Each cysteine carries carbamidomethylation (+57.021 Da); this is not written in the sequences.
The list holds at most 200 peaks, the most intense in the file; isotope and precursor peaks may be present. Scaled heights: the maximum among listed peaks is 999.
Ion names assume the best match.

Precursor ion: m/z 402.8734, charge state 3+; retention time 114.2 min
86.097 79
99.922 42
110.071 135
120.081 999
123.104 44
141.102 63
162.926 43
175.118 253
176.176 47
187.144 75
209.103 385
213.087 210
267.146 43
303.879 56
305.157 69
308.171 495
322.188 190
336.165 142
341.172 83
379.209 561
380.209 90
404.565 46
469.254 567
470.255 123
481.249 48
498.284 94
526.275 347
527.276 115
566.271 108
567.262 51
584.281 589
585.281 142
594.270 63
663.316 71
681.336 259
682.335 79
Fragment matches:
* 120.081 = imm F
* 584.281 = y4
* 469.254 = y3
* 379.209 = b4
* 308.171 = b3
* 209.103 = b2
* 526.275 = b5
* 681.336 = y5
* 175.118 = y1
* 213.087 = int PD
* 322.188 = y2
* 585.281 = y4 13C
* 110.071 = imm H
* 470.255 = y3 13C
* 527.276 = b5 13C
* 566.271 = y4-H2O
* 498.284 = a5
* 380.209 = b4 13C
* 341.172 = y5²⁺
* 682.335 = y5 13C
* 305.157 = y2-NH3
Best match: AHVAFPDFFR (0.99)
Calculated monoisotopic mass: 1205.5982 Da | Bond coverage: 8 of 9 | Stretches of unproven order: A1-H2

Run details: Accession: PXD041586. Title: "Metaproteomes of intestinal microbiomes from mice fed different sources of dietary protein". Recorded for this sample: strain: C57BL/6J; material: feces; treatment: 20% casein protein diet. Protease: trypsin. Peptides were fragmented with HCD and the spectra were recorded on Q Exactive HF.